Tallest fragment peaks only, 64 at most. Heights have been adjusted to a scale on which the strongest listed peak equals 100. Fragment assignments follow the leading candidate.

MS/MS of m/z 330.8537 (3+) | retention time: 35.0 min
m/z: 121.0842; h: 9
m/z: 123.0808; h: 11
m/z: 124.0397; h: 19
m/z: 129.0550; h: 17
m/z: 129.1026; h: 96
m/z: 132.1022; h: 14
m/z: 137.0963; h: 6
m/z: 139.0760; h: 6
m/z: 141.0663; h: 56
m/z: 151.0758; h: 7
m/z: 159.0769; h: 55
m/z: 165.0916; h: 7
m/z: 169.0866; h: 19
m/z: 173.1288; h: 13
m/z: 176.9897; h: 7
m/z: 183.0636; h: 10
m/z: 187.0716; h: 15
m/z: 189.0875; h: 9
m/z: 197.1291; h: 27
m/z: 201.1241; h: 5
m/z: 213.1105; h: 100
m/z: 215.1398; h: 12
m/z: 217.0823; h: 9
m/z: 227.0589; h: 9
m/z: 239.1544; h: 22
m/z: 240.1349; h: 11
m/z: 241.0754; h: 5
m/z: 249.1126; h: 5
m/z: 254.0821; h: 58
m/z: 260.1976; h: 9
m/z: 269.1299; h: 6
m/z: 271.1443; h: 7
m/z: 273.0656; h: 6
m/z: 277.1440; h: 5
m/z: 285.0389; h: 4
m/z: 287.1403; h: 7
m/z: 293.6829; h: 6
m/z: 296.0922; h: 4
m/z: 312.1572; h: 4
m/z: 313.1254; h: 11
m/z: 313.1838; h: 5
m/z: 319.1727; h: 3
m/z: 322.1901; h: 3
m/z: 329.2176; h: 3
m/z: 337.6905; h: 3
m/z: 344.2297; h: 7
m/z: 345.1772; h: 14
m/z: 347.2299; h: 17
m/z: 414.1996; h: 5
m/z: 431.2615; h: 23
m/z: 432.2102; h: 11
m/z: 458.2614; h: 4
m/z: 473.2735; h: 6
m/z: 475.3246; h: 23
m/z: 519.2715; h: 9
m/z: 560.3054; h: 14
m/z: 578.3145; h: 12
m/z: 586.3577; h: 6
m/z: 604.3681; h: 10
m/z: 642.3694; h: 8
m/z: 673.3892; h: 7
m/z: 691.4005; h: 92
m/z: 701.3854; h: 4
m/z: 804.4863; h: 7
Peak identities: 132.1022 y1; 260.1976 y2; 347.2299 y3; 475.3246 y4; 604.3681 y5; 691.4005 y6; 804.4863 y7; 187.0716 b2; 329.2176 y3-H2O; 586.3577 y5-H2O; 293.6829 y5-H2O²⁺; 673.3892 y6-H2O; 337.6905 y6-NH3²⁺; 458.2614 y8-H2O²⁺; 159.0769 a2; 344.2297 int. KSK; 345.1772 int. SEK; 432.2102 int. SEKS; 473.2735 int. EKSK
Matches: {"GELSEKSKL": "very strong, 99%"}
Modified residues: none
Elemental formula: C42H75N11O16
Calculated monoisotopic mass: 989.5393 Da
Error: -0.1 ppm
Matched intensity: 31%
Bonds covered: 7 of 8
Neutral mass: 989.539 Da
Stretches of unproven order: G1-E2

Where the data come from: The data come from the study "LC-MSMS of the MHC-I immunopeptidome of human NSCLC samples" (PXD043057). Taxon: Homo sapiens. Conditions of this sample: material: lung tumor tissue; clinical group: non-small cell lung carcinoma; extract: MHC class I immunoprecipitation (W6/32), eluted peptides. Enzyme field: none; sample not digested. Mass spectrometer used: orbitrap.